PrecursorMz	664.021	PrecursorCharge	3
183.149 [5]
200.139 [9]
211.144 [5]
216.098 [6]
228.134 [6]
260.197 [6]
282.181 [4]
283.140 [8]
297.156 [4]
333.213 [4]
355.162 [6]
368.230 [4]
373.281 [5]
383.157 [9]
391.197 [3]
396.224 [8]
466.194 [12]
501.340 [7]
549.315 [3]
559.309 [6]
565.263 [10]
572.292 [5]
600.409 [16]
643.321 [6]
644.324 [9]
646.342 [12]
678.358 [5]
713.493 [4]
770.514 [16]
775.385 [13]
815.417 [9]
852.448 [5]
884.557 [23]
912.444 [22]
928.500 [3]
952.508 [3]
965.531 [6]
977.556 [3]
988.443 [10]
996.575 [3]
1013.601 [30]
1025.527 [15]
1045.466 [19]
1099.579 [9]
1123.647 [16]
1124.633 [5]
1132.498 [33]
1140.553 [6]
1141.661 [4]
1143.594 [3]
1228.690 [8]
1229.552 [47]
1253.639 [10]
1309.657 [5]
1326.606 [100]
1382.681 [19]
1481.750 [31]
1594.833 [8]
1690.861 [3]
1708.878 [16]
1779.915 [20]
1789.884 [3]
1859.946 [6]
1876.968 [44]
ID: LPANIVELDLHESPESVK (confidence 0.99)
Mods: none; Calculated monoisotopic mass: 1989.0419 Da; Explained intensity: 36%; Protein: Protein SPA2 (SPA2, P23201); Position in protein: 805-822; Order taken from the database: P14-E15, S16-K18
Ion assignments:
183.149 [5] a(2)
200.139 [9] none
211.144 [5] b(2)
216.098 [6] none
228.134 [6] none
260.197 [6] none
282.181 [4] b(3)
283.140 [8] int(PAN)
297.156 [4] none
333.213 [4] y(3)
355.162 [6] none
368.230 [4] a(4)
373.281 [5] none
383.157 [9] none
391.197 [3] none
396.224 [8] b(4)
466.194 [12] none
501.340 [7] none
549.315 [3] none
559.309 [6] y(5)
565.263 [10] none
572.292 [5] none
600.409 [16] none
643.321 [6] none
644.324 [9] none
646.342 [12] y(6)
678.358 [5] none
713.493 [4] none
770.514 [16] none
775.385 [13] y(7)
815.417 [9] none
852.448 [5] none
884.557 [23] none
912.444 [22] y(8)
928.500 [3] none
952.508 [3] none
965.531 [6] b(9)
977.556 [3] none
988.443 [10] none
996.575 [3] none
1013.601 [30] none
1025.527 [15] y(9)
1045.466 [19] none
1099.579 [9] none
1123.647 [16] none
1124.633 [5] none
1132.498 [33] none
1140.553 [6] y(10)
1141.661 [4] none
1143.594 [3] none
1228.690 [8] none
1229.552 [47] none
1253.639 [10] y(11)
1309.657 [5] none
1326.606 [100] none
1382.681 [19] y(12)
1481.750 [31] y(13)
1594.833 [8] y(14)
1690.861 [3] y(15)-H2O
1708.878 [16] y(15)
1779.915 [20] y(16)
1789.884 [3] none
1859.946 [6] y(17)-NH3
1876.968 [44] y(17)

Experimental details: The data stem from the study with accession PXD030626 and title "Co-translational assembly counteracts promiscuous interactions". The sample originates from Saccharomyces cerevisiae. The sample: material: affinity pull-down eluate. Proteins were subjected to digestion with trypsin. Acquisition was done on Orbitrap Fusion Lumos. These are deconvoluted peaks, so an ion of higher charge, the precursor included, can appear at its 1+ m/z.